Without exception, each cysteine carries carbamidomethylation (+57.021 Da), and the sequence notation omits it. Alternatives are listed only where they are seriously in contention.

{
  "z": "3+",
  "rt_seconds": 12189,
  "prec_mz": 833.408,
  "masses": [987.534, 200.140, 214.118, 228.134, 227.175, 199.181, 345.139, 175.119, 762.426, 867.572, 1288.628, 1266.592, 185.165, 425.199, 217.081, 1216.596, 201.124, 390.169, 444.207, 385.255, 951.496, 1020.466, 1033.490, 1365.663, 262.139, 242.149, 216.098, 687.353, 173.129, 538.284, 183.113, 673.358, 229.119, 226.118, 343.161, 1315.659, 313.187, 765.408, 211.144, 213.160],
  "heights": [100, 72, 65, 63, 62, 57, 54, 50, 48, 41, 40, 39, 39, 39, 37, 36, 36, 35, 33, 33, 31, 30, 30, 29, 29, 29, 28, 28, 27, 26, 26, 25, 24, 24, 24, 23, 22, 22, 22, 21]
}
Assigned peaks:
* 262.139 = y2 +DK
* 425.199 = y3 +Y
* 538.284 = y4 +L
* 765.408 = y6 +NI
* 951.496 = y7 +W
* 1266.592 = y10 +DAE
* 1365.663 = y11 +V
* 214.118 = b2 +VN
* 1020.466 = b9
* 313.187 = int QAI
* 444.207 = int NTVE
Assignment: VNTVEDYQAIVDAEWNILYDK [fairly confident]
Mods: none
Matched intensity: 24%
Backbone bonds with an ion: 9 of 20
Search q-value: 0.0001
Protein match: T-complex protein 1 subunit eta (CCT7, A0A674GL02)
Location: 257-277
Organism: Taeniopygia guttata
Neutral mass: 2497.202 Da
Order not fixed by the main ion series: V1-N2, T3-A9, D12-E14, N16-I17, D20-K21

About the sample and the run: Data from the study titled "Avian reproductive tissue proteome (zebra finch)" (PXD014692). The sample comes from Taeniopygia guttata. Gonads dounced in RIPA buffer, 150 µg protein run on NuPAGE gel, 4 molecular-weight fractions per sample, in-gel trypsin digestion, StageTip desalting; EASY-nLC 1200 C18 215-min gradient, Q Exactive HF Top20 DDA, MaxQuant LFQ. Sample details: run type: fraction series; extract: RIPA buffer protein extract, SDS-PAGE in-gel tryptic digest. Proteins were cut into peptides with trypsin. The experiment used HCD for fragmentation.